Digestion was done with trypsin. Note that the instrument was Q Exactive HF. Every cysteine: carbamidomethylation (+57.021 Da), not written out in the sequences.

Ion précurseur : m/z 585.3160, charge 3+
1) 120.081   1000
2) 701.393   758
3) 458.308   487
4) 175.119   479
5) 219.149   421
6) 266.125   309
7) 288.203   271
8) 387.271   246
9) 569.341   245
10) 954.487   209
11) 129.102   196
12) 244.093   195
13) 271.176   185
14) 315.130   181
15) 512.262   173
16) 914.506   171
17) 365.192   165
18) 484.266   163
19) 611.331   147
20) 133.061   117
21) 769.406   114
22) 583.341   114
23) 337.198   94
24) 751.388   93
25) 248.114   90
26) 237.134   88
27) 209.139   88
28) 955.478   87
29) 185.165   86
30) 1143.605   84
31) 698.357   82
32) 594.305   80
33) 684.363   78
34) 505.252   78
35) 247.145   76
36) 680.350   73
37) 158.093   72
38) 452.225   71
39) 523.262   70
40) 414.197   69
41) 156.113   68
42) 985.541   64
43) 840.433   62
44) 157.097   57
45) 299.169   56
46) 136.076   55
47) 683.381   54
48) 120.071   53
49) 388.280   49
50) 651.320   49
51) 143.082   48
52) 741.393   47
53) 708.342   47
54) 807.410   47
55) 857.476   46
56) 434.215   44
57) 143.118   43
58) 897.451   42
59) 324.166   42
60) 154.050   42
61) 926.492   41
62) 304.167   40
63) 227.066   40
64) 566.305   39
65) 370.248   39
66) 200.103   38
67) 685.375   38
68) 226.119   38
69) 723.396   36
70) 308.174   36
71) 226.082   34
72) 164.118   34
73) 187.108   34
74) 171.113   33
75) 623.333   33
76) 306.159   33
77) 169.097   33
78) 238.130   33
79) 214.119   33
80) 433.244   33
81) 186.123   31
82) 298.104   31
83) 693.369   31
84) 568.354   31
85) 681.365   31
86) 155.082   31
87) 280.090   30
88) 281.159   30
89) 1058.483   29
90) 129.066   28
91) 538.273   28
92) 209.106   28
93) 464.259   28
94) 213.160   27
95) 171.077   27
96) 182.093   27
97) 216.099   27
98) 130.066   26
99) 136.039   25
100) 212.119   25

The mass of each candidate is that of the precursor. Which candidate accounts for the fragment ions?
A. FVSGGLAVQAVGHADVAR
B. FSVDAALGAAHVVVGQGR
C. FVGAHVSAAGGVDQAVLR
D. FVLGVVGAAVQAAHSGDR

Final answer: C, FVGAHVSAAGGVDQAVLR. The number of matched b and y ions is 3 for A, 1 for B, 18 for C and 2 for D.

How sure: 0.99
Interpreted peaks:
175.119  y1
288.203  y2
387.271  y3
458.308  y4
701.393  y6
857.476  y8
914.506  y9
985.541  y10
1143.605  y12
247.145  b2
304.167  b3
512.262  b5
611.331  b6
698.357  b7
769.406  b8
840.433  b9
897.451  b10
954.487  b11
158.093  y1-NH3
271.176  y2-NH3
370.248  y3-NH3
569.341  y5-NH3
683.381  y6-H2O
684.363  y6-NH3
484.266  y10-H2O++
681.365  y14-H2O++
680.350  b7-H2O
751.388  b8-H2O
219.149  a2
129.066  int. GA
129.102  int. VG-CO
143.082  int. AA
143.118  int. AV-CO
157.097  int. VG
169.097  int. VS-H2O
171.113  int. AV
185.165  int. VL-CO
187.108  int. VS
200.103  int. QA
209.139  int. HV-CO
213.160  int. VL
214.119  int. GGV
216.099  int. DQ-CO
237.134  int. HV
244.093  int. DQ
266.125  int. GAH
299.169  int. QAV
308.174  int. AHV
315.130  int. DQA
324.166  int. HVS
365.192  int. VGAH
414.197  int. VDQA
120.081  immonium F